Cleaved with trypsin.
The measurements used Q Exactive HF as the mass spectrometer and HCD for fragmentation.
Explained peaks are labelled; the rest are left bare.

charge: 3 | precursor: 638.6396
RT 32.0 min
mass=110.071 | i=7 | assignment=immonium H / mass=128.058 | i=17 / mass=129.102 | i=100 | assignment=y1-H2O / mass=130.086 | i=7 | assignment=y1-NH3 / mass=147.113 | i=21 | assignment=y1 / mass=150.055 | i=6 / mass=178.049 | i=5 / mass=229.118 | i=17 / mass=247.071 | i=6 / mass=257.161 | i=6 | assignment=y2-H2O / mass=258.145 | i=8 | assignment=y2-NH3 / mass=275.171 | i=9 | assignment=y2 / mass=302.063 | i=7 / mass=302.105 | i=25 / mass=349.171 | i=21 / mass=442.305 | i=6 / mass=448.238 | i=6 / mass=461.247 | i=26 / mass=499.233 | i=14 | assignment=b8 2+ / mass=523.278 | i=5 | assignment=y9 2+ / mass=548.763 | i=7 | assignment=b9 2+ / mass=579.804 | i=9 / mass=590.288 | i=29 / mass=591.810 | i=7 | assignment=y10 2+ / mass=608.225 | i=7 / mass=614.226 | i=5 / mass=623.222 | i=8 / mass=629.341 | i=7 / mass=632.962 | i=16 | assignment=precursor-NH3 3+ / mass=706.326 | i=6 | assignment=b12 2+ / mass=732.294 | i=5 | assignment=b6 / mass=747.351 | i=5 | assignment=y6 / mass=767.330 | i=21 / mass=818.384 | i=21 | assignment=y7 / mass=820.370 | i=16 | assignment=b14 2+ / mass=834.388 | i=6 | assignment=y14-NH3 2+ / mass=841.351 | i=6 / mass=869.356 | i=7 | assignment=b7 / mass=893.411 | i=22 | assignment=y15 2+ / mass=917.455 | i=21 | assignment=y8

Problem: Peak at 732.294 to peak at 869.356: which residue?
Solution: Subtraction gives 137.062, which matches the residue mass of histidine (H) (137.059).

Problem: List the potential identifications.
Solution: KTDEEEHKVADEVEQK, probability 0.99

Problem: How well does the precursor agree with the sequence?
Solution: By calculation the m/z is 638.6411, which means an error of -2.3 ppm.

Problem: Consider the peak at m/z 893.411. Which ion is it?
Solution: m/z 893.411: y15 2+, the last 15 residues (TDEEEHKVADEVEQK), charge 2+.

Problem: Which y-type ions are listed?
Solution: y1, y2, y6, y7, y8, y9, y10 and y15.

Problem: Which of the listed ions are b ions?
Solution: b6, b7, b8, b9, b12 and b14.